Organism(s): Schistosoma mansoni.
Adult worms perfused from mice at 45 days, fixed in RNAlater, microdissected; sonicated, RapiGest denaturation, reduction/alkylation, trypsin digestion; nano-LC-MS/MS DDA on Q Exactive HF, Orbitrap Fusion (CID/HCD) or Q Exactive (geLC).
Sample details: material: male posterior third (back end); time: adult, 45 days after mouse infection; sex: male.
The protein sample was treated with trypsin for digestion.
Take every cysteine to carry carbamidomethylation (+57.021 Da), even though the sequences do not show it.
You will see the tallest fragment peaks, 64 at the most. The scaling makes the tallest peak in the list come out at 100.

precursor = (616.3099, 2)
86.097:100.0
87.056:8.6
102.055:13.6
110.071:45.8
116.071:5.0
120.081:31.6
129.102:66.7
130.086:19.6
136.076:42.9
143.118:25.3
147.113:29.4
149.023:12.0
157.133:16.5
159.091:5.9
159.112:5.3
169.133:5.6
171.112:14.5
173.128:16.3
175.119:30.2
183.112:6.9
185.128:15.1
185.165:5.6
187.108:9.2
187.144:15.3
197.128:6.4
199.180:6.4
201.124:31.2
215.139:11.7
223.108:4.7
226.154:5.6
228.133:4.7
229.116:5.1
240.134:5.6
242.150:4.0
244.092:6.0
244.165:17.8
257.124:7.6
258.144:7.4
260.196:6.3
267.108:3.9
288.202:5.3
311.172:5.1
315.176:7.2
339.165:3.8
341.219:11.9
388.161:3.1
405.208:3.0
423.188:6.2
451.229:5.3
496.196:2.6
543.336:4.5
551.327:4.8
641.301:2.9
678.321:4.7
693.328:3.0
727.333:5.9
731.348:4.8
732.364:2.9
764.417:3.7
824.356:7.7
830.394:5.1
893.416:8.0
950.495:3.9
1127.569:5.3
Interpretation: SYHELFNPPK
Confidence in the match: probable
Mods: none | Chemical formula: C58H82N14O16 | Theoretical neutral mass: 1230.6033 Da | Error: +1.6 ppm | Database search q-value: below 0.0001 | Precursor neutral mass: 1230.605 Da | Order not shown by the fragments: S1-H3, E4-N7
Peak labels:
86.097:100.0 [imm(L/I)]
87.056:8.6 [imm(N)]
102.055:13.6 [imm(E)]
110.071:45.8 [imm(H)]
116.071:5.0 [?]
120.081:31.6 [imm(F)]
129.102:66.7 [y(1)-H2O]
130.086:19.6 [y(1)-NH3]
136.076:42.9 [imm(Y)]
143.118:25.3 [?]
147.113:29.4 [y(1)]
149.023:12.0 [?]
157.133:16.5 [?]
159.091:5.9 [?]
159.112:5.3 [?]
169.133:5.6 [?]
171.112:14.5 [?]
173.128:16.3 [?]
175.119:30.2 [?]
183.112:6.9 [?]
185.128:15.1 [?]
185.165:5.6 [?]
187.108:9.2 [?]
187.144:15.3 [?]
197.128:6.4 [?]
199.180:6.4 [?]
201.124:31.2 [?]
215.139:11.7 [?]
223.108:4.7 [a(2)]
226.154:5.6 [y(2)-H2O]
228.133:4.7 [?]
229.116:5.1 [?]
240.134:5.6 [?]
242.150:4.0 [?]
244.092:6.0 [?]
244.165:17.8 [y(2)]
257.124:7.6 [?]
258.144:7.4 [?]
260.196:6.3 [?]
267.108:3.9 [?]
288.202:5.3 [?]
311.172:5.1 [?]
315.176:7.2 [?]
339.165:3.8 [?]
341.219:11.9 [y(3)]
388.161:3.1 [b(3)]
405.208:3.0 [?]
423.188:6.2 [?]
451.229:5.3 [?]
496.196:2.6 [?]
543.336:4.5 [?]
551.327:4.8 [?]
641.301:2.9 [?]
678.321:4.7 [?]
693.328:3.0 [?]
727.333:5.9 [?]
731.348:4.8 [?]
732.364:2.9 [?]
764.417:3.7 [?]
824.356:7.7 [?]
830.394:5.1 [?]
893.416:8.0 [?]
950.495:3.9 [?]
1127.569:5.3 [y(9)-NH3]